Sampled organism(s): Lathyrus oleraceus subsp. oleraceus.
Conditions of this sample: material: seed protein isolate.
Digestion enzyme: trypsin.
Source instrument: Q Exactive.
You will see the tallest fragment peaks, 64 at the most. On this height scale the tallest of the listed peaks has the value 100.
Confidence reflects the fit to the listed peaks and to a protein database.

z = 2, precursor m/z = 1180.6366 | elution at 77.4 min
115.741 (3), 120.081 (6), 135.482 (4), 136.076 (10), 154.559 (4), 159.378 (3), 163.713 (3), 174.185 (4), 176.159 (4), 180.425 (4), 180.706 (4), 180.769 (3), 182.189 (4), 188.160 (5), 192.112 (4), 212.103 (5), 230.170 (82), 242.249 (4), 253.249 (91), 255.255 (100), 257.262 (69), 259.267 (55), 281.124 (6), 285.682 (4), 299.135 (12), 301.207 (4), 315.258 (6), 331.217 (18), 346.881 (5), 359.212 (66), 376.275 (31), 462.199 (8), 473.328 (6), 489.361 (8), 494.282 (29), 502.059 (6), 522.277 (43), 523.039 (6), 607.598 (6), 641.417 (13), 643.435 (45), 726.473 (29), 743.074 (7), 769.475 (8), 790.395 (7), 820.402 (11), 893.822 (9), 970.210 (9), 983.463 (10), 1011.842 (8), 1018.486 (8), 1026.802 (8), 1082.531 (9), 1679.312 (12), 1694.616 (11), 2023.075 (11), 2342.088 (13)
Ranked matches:
1) [+229.1629]-EYPNSYVFLIDM[+15.9949]PGLK[+229.1629]	high, 99%
Molecular formula: C105[13C]8H172N20[15N]2O30S | Mass error: +2.0 ppm | Share of listed intensity explained: 44% | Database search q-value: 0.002 | From protein: SHSP domain-containing protein (KIW84_060603, A0A9D4W3E6) | Protein positions: 57-72 | Neutral mass: 2359.259 Da
Fragment matches:
- 376.28: y_1
- 489.36: y_2
- 643.44: y_4
- 359.21: b_1
- 522.28: b_2
- 820.40: b_5
- 983.46: b_6
- 1082.53: b_7
- 726.47: y_5-CH4SO
- 331.22: a_1
- 494.28: a_2
- 281.12: internal PNS-H2O
- 299.14: internal PNS
- 462.20: internal YPNS
- 120.08: F immonium
- 136.08: Y immonium
- 230.17: cleaved tag